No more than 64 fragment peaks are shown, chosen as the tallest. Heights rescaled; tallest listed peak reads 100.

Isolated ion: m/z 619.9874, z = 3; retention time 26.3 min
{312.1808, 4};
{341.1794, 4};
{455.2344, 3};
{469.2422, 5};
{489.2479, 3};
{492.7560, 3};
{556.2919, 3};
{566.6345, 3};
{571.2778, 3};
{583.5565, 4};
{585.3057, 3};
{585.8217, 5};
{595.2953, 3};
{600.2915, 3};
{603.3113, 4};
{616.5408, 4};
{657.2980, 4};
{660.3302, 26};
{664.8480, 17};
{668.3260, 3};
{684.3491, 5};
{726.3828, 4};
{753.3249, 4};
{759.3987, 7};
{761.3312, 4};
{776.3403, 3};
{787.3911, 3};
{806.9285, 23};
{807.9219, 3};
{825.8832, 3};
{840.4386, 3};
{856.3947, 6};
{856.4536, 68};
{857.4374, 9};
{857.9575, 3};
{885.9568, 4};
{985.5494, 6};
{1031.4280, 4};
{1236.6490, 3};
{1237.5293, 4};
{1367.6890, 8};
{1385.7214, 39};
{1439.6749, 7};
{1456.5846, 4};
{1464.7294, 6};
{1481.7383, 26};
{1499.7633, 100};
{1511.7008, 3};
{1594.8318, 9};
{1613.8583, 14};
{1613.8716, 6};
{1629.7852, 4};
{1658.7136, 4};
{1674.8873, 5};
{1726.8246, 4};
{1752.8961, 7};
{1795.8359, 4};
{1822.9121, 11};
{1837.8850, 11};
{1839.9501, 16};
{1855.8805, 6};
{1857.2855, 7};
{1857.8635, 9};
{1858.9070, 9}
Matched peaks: 603.31 [y7] | 660.33 [y8 +G] | 759.40 [y9 +V] | 856.45 [y10 +P] | 585.82 [y12^2+ +WK] | 664.85 [y14^2+ +GT] | 1385.72 [y15 +G] | 1499.76 [y16 +N] | 806.93 [y17^2+ +I] | 857.44 [y18^2+ +T] | 885.96 [y19^2+ +G] | 585.31 [y7-H2O] | 1367.69 [y15-H2O] | 684.35 [y15-H2O^2+] | 1481.74 [y16-H2O] | 1594.83 [y17-H2O] | 1752.90 [y19-H2O] | 341.18 [b4-H2O] | 856.39 [b9-H2O] | 492.76 [b10-H2O^2+] | 1439.67 [b16-NH3]
Candidates, best first:
#1 SGTINGGTWKPVGGSGASPK (prob. 99%)
Error: +1.2 ppm; Backbone bonds with an ion: 11 of 19; Observed mass: 1856.940 Da; Order not fixed by the main ion series: G7-T8, W9-K10, G14-K20

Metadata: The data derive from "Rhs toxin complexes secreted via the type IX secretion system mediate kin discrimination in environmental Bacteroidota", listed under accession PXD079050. The sample was obtained from Chryseobacterium nematophagum. Conditions of this sample: material: culture supernatant (secreted proteins); time: overnight culture; extract: TCA precipitation. Protein cleavage by trypsin. For these measurements the instrument was timsTOF HT.